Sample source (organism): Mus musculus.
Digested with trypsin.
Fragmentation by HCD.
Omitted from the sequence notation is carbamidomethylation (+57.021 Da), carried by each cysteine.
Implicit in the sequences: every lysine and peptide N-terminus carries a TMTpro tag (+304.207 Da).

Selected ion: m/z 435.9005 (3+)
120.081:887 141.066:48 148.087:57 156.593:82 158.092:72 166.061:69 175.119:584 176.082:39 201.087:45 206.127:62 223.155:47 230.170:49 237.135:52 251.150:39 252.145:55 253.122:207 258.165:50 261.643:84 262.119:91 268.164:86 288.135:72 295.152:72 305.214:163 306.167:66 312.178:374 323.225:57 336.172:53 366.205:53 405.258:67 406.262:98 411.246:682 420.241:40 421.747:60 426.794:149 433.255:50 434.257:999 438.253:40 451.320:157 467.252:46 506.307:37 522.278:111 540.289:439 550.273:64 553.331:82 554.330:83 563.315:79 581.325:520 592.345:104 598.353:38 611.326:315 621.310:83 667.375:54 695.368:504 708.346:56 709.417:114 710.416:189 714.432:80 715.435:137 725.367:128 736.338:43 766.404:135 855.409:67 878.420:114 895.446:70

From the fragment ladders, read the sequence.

The precursor m/z of 435.9005 at charge 3+ translates to a neutral mass of 1304.680 Da.

y-ion series, C-terminus onward, starting at 19.018 (water plus a proton):
y1 175.119: +156.101 = R
y2 312.178: +137.059 = H
y3 411.246: +99.068 = V
y4 540.289: +129.043 = E
y5 611.326: +71.037 = A
y6 725.367: +114.041 = N
The gap from the last y ion to the whole peptide (MH+) is 580.32, which corresponds to a gap, perhaps E + F, after taking off the terminal +304.21

In the b series, reading runs from the N-terminus and begins at a proton (1.007):
b1 434.257: +433.250 = E with the terminal +304.21
b2 581.325: +147.068 = F
b3 695.368: +114.043 = N
b4 766.404: +71.036 = A
b5 895.446: +129.042 = E
MH+ minus water minus the last b ion: 392.23 = a stretch of undetermined residues

EFNAEVHR is the matched peptide, and its calculated mass is 1304.680 Da.

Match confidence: 0.99
Interpreted peaks: 120.08 -> imm(F) | 156.59 -> y2++ | 158.09 -> y1-NH3 | 175.12 -> y1 | 201.09 -> AE internal | 206.13 -> y3++ | 237.14 -> VH internal | 261.64 -> y4-H2O++ | 262.12 -> FN internal | 295.15 -> y2-NH3 | 305.21 -> intact tag | 306.17 -> y5++ | 312.18 -> y2 | 406.26 -> a1 | 411.25 -> y3 | 434.26 -> b1 | 522.28 -> y4-H2O | 540.29 -> y4 | 553.33 -> a2 | 563.32 -> b2-H2O | 581.33 -> b2 | 611.33 -> y5 | 667.38 -> a3 | 695.37 -> b3 | 708.35 -> y6-NH3 | 725.37 -> y6 | 766.40 -> b4 | 855.41 -> y7-NH3 | 878.42 -> b5-NH3 | 895.45 -> b5